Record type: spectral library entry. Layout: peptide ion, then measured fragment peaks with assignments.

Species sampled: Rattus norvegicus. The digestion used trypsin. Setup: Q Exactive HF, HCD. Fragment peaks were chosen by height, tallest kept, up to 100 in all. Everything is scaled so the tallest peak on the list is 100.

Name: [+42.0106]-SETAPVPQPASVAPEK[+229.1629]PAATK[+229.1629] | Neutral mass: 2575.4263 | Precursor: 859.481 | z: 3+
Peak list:
(102.056,2) "a1"
(108.394,3)
(108.450,3)
(115.087,6)
(138.055,5)
(168.066,3)
(169.097,4) "internal-AP"
(169.134,11) "internal-PV-CO"
(175.119,7)
(195.077,2)
(197.129,6) "internal-PV"
(198.124,9) "internal-PQ-CO"
(204.087,4)
(213.087,8)
(226.119,52) "internal-PQ"
(230.170,13) "tag ion"
(241.082,9) "b2-H2O"
(248.181,3)
(256.129,3) "internal-PAS"
(259.093,5) "b2"
(274.092,4)
(316.114,4)
(324.120,5)
(331.219,6)
(332.148,3) "a3"
(337.188,3)
(342.130,76) "b3-H2O"
(355.198,3) "internal-PASV"
(360.140,17) "b3"
(376.276,6) "y1"
(385.171,2)
(394.205,8)
(395.156,4)
(405.210,8)
(413.167,61) "b4-H2O"
(422.242,6) "internal-PVPQ"
(426.238,5) "internal-PASVA"
(431.178,20) "b4"
(432.266,8)
(477.324,3) "y2"
(481.243,2) "internal-PQPAS"
(528.229,6) "b5"
(537.359,2) "y6++"
(562.300,4)
(575.684,7)
(576.019,8)
(580.309,3) "internal-PQPASV"
(589.843,2)
(633.336,2)
(645.047,2)
(649.910,2)
(650.407,28) "y8++"
(650.722,13)
(652.346,3)
(685.926,16) "y9++"
(686.919,4)
(716.451,17) "y5"
(735.459,6) "y10++"
(778.975,10) "y11++"
(780.435,2)
(803.471,3)
(814.489,3) "y12++"
(824.465,3)
(828.425,2)
(828.947,3)
(837.423,10)
(838.414,3)
(850.437,10)
(854.017,3) "y13-H2O++"
(854.500,2) "y13-NH3++"
(862.519,9)
(863.021,100) "y13++"
(887.462,3)
(918.530,3) "y14-NH3++"
(927.047,3) "y14++"
(950.514,2)
(966.563,2) "y15-H2O++"
(967.069,3) "y15-NH3++"
(975.092,7)
(975.578,82) "y15++"
(1009.589,3)
(1025.110,3) "y16++"
(1073.640,22) "y17++"
(1103.039,2)
(1234.691,2)
(1285.600,3)
(1286.606,9)
(1299.808,19) "y8"
(1313.675,5)
(1314.654,2)
(1370.842,10) "y9"
(1387.661,3)
(1543.736,2)
(1556.949,2) "y11"
(1557.937,3)
(1560.736,5)
(1561.741,5)
(1562.776,3)
(1563.756,3)
(1725.035,5) "y13"
Estimated confidence: 99%

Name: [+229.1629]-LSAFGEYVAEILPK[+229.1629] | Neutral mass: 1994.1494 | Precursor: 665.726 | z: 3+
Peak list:
(102.056,4) "imm. E"
(110.833,1)
(120.081,2) "imm. F"
(133.086,5)
(136.076,39) "imm. Y"
(136.088,1)
(159.092,1)
(171.113,3) "internal-VA"
(173.092,1) "internal-AE-CO"
(177.112,3)
(183.149,2)
(187.071,3) "internal-GE"
(199.181,1)
(201.087,10) "internal-AE"
(215.139,2) "internal-EI-CO"
(217.135,7)
(230.171,6) "tag ion"
(235.144,2) "internal-YV-CO"
(237.169,5) "y2++"
(243.134,1) "internal-EI"
(263.139,2) "internal-YV"
(300.156,2) "internal-VAE"
(304.301,1)
(314.171,2) "internal-AEI"
(316.204,1)
(334.177,1) "internal-YVA"
(376.276,13) "y1"
(417.731,4)
(458.308,1)
(472.325,3)
(473.329,100) "y2"
(485.270,1)
(499.265,12)
(501.323,3) "b3"
(548.799,11)
(568.401,1) "y3-H2O"
(584.321,3)
(586.413,19) "y3"
(648.391,5) "b4"
(699.498,6) "y4"
(705.415,4) "b5"
(708.365,1)
(751.529,1)
(806.455,1)
(828.547,4) "y5"
(833.459,1)
(834.457,36) "b6"
(899.578,4) "y6"
(969.525,2) "a7"
(996.511,1)
(997.521,32) "b7"
(1078.600,1)
(1096.594,7) "b8"
(1167.636,4) "b9"
(1296.673,10) "b10"
Estimated confidence: 99%

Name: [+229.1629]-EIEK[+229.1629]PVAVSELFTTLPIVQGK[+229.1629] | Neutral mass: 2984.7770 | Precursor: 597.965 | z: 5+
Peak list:
(102.056,2) "imm. E"
(107.967,2)
(110.072,3)
(120.081,14) "imm. F"
(137.164,2)
(169.134,2)
(171.139,2)
(183.149,4)
(211.145,4)
(230.171,8) "tag ion"
(263.139,5)
(272.178,4)
(304.292,6)
(305.201,1)
(310.214,2) "internal-PIV"
(314.152,2)
(314.817,2)
(316.129,5)
(357.205,2)
(361.150,14)
(373.108,1)
(373.151,100)
(376.276,11) "y1"
(404.225,1)
(409.890,2)
(415.201,2)
(433.297,20) "y2"
(435.788,5) "y6++"
(447.315,3)
(453.282,2)
(458.241,89)
(463.315,3)
(479.806,7) "b4++"
(486.234,25)
(489.361,3)
(511.770,2)
(524.813,12)
(528.633,17)
(544.327,3) "y3-NH3"
(557.356,2)
(561.358,17) "y3"
(562.371,5)
(570.294,3)
(576.826,3)
(577.864,7) "b6++"
(589.349,2)
(595.988,3)
(605.353,8)
(613.382,11) "b7++"
(647.595,2)
(660.425,6) "y4"
(662.917,7) "b8++"
(676.902,2)
(678.358,2)
(692.911,3)
(697.428,3) "b9-H2O++"
(706.430,3) "b9++"
(713.874,2)
(745.398,3)
(761.953,3) "b10-H2O++"
(770.952,14) "b10++"
(781.468,3)
(781.957,4)
(807.415,13)
(827.500,11) "b11++"
(834.466,2)
(870.561,8) "y6"
(933.562,4)
(993.068,3) "b14-H2O++"
(993.557,2) "b14-NH3++"
(1037.572,2)
(1038.565,5)
(1040.582,3)
(1041.554,2)
Estimated confidence: 99%

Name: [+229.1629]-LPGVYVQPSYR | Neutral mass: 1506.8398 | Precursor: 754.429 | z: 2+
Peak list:
(101.072,5) "imm. Q"
(110.072,18)
(120.081,7)
(133.043,4)
(136.076,18) "imm. Y"
(155.082,6)
(156.077,3)
(157.097,3)
(167.082,3)
(173.130,4)
(173.150,5)
(175.120,18) "y1"
(175.156,6)
(176.160,7)
(185.092,6)
(188.160,3)
(216.098,3)
(229.167,4)
(230.171,93) "tag ion"
(248.182,21)
(254.151,4) "internal-PGV"
(256.129,3)
(284.125,6)
(315.260,50) "a1"
(321.158,3) "y2-NH3"
(330.146,4)
(342.252,4)
(343.255,95) "b1"
(353.146,4)
(359.213,6)
(371.157,4)
(376.276,34)
(433.301,4)
(459.280,5)
(472.298,6)
(473.330,5)
(475.347,6)
(489.362,5)
(490.319,8)
(505.243,10) "y4-NH3"
(518.259,4)
(522.269,8) "y4"
(536.310,8)
(543.338,3)
(562.378,6)
(572.324,8)
(573.348,3)
(583.309,4) "y10++"
(586.340,7)
(587.354,5)
(590.413,3)
(596.402,6) "b4"
(603.404,4)
(623.339,19)
(633.303,3) "y5-NH3"
(644.347,5) "internal-PGVYVQ"
(650.333,4) "y5"
(663.426,3)
(672.375,7)
(719.368,5)
(722.930,7)
(733.402,3)
(736.441,7)
(743.414,5)
(744.927,3)
(745.415,7) "parent-H2O++"
(745.927,5) "parent-NH3++"
(749.397,5) "y6"
(759.468,7) "b5"
(764.472,4)
(766.468,5)
(820.425,4)
(823.456,13)
(837.502,5)
(839.451,5)
(857.466,6)
(858.528,8) "b6"
(906.475,3)
(912.454,8) "y7"
(913.470,5)
(930.464,7)
(931.478,6)
(948.462,6)
(966.534,3)
(967.501,3)
(971.522,3)
(986.587,10) "b7"
(1009.541,3)
(1019.553,4)
(1035.500,6)
(1037.581,5)
(1054.534,4)
(1068.554,5) "y9"
(1148.588,4) "y10-NH3"
(1150.657,3)
(1165.602,100) "y10"
(1278.691,6)
(1349.734,7)
(1350.727,19)
(1353.738,15)
Estimated confidence: 99%

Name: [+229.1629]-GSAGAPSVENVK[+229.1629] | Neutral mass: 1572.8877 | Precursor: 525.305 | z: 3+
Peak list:
(101.071,3)
(102.056,8) "imm. E"
(110.072,28)
(111.056,4)
(112.088,3)
(116.071,5)
(132.080,3)
(136.076,65)
(157.097,6)
(158.092,4)
(159.092,14)
(167.082,25)
(173.151,3)
(175.119,25)
(175.156,4)
(185.093,10)
(186.125,3)
(207.113,10)
(211.639,3)
(216.939,12)
(216.966,13)
(220.645,57)
(226.082,5)
(229.119,4)
(230.171,24) "tag ion"
(234.642,50)
(238.154,3)
(248.181,60)
(248.210,3)
(256.165,8)
(256.663,3)
(266.150,5) "internal-PSV-H2O"
(270.161,11)
(280.129,4)
(284.161,4) "internal-PSV"
(287.133,3) "internal-SAGA"
(287.194,3) "b1"
(303.223,3)
(304.308,5)
(313.207,3)
(330.233,2)
(331.218,15)
(335.692,10)
(337.696,6)
(370.200,7)
(376.276,91) "y1"
(405.737,5)
(413.204,6) "internal-PSVE"
(419.733,3)
(420.239,3)
(424.251,3)
(440.284,8)
(444.267,3)
(445.262,4) "b3"
(450.268,6)
(468.278,51)
(475.345,24) "y2"
(485.329,4)
(501.301,4) "y7++"
(502.283,30) "b4"
(506.238,6)
(511.314,3)
(511.761,6)
(512.260,7)
(527.099,6)
(527.319,4)
(539.315,24)
(545.325,23) "a5"
(572.358,6) "y3-NH3"
(573.319,100) "b5"
(576.282,6)
(577.278,7)
(589.388,39) "y3"
(600.355,3)
(669.321,4)
(669.824,9)
(697.832,20)
(698.336,42)
(700.410,6)
(701.404,14) "y4-NH3"
(702.393,4)
(718.431,29) "y4"
(729.406,12)
(739.396,31) "b7-H2O"
(757.407,28) "b7"
(759.395,5)
(779.368,7)
(779.869,21)
(815.378,6)
(815.891,4)
(817.499,4) "y5"
(828.479,4) "a8"
(856.476,5) "b8"
(887.508,3) "y6-NH3"
(894.504,3)
(904.538,4) "y6"
(985.513,5) "b9"
(1091.484,4)
(1147.468,3)
(1148.477,6)
Estimated confidence: 99%

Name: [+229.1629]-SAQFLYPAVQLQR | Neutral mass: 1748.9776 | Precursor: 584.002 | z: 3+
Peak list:
(101.071,2) "imm. Q"
(110.072,19)
(119.049,4)
(120.081,38) "imm. F"
(136.076,91) "imm. Y"
(136.087,2)
(141.102,11) "internal-PA-CO"
(155.081,3)
(158.092,3) "y1-NH3"
(159.091,5)
(169.097,19) "internal-PA"
(175.119,17) "y1"
(216.778,11)
(216.811,5)
(216.838,9)
(216.858,7)
(216.878,3)
(226.118,3)
(228.133,2) "internal-VQ"
(230.079,3)
(230.171,32) "tag ion"
(233.130,2)
(248.181,8)
(258.650,3)
(268.163,6)
(274.186,3)
(286.147,3)
(303.175,4) "y2"
(304.311,3)
(317.199,4) "b1"
(332.187,2)
(349.241,3)
(376.276,25)
(377.235,10)
(388.236,6) "b2"
(396.225,6) "internal-PAVQ"
(406.243,17) "y7++"
(416.257,6)
(432.223,7)
(434.205,2)
(434.268,41)
(453.674,4)
(473.329,2)
(484.233,2)
(484.737,3)
(488.303,2) "a3"
(489.361,7)
(491.305,3)
(491.781,14)
(500.298,5)
(509.300,2)
(513.330,4)
(515.298,2)
(516.299,50) "b3"
(527.290,4) "y4-NH3"
(543.343,3)
(544.323,12) "y4"
(547.242,6)
(571.341,24)
(572.336,3)
(578.291,3)
(585.648,3)
(631.770,2)
(635.374,11) "a4"
(636.367,4)
(637.363,2)
(643.390,20) "y5"
(660.332,10)
(662.358,5)
(663.368,84) "b4"
(665.362,4)
(684.425,15)
(697.297,3)
(712.402,3)
(714.428,22) "y6"
(741.333,3)
(743.348,3)
(748.468,6)
(749.451,2)
(761.359,4)
(769.339,8)
(776.452,51) "b5"
(778.443,5)
(783.494,8)
(784.479,4)
(794.439,4)
(796.889,10)
(797.389,24)
(799.873,4)
(811.480,100) "y7"
(814.480,2)
(845.537,3)
(884.365,20)
(906.432,8)
(911.504,4)
(939.521,11) "b6"
(940.501,4)
(970.415,3)
(974.545,13) "y8"
(1005.484,3)
Estimated confidence: 99%